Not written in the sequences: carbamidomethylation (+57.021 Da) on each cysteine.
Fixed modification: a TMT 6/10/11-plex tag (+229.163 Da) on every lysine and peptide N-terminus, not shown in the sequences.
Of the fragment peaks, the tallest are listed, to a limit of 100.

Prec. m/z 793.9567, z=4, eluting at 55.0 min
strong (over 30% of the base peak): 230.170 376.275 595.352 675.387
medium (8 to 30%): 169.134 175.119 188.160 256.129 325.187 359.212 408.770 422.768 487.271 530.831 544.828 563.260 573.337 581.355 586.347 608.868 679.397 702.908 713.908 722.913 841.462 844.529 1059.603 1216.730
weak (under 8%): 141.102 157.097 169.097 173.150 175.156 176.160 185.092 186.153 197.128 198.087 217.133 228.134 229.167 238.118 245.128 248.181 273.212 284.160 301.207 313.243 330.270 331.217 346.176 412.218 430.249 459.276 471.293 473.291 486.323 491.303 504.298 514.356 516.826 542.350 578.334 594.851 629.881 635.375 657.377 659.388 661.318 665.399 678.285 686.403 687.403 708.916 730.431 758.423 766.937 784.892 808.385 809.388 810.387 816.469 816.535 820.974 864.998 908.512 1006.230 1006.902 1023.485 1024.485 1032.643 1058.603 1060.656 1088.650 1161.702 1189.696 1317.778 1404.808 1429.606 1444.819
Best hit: EQKPFTPASPVQSTPSKPSDK - 0.99
PTMs: only the fixed ones; Elemental formula: C131[13C]16H238N30[15N]4O42; Calculated mass: 3171.7951 Da; Intensity explained: 72%; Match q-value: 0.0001; Source protein: Calpastatin (Cast, P51125); Residues: 211-231; Organism: Mus musculus; Precursor neutral mass: 3171.798 Da; Residues whose order the peaks leave open: P7-A8, P15-S16
Interpreted peaks: y1 376.275, y2 491.303, y3 578.334, y4 675.387, y5 1032.643, y5++ 516.826, y7 1216.730, y7++ 608.868, y8 1317.778, y8++ 659.388, y9 1404.808, y9++ 702.908, y10++ 766.937, y11++ 816.469, y12++ 864.998, y13++ 908.512, b1 359.212, b2 487.271, b3 844.529, b3++ 422.768, b4++ 471.293, b5 1088.650, b5++ 544.828, b6 1189.696, b6++ 595.352, b8++ 679.397, b9 1444.819, b9++ 722.913, b11++ 820.974, y2-H2O 473.291, y4-H2O 657.377, y10-NH3++ 758.423, b6-H2O++ 586.347, b9-H2O++ 713.908, a1 331.217, a2 459.276, a3 816.535, a5 1060.656, a6 1161.702, int. PA-CO 141.102, int. SP-CO 157.097, int. PA 169.097, int. PV-CO 169.134, int. SP 185.092, int. PV 197.128, int. PF-CO 217.133, int. VQ 228.134, int. PAS-H2O 238.118, int. PF 245.128, int. PAS 256.129, int. SPV 284.160, int. PVQ 325.187, int. PFT 346.176, int. SPVQ 412.218, int. QK 486.323, int. PSK 542.350, int. PSKPSD 841.462, tag ion 230.170

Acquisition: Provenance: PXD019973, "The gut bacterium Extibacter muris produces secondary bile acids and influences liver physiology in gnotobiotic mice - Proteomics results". Sample source (organism): Mus musculus. Experimental condition: material: liver. Digestion protease: trypsin. Spectra were acquired on Q Exactive HF.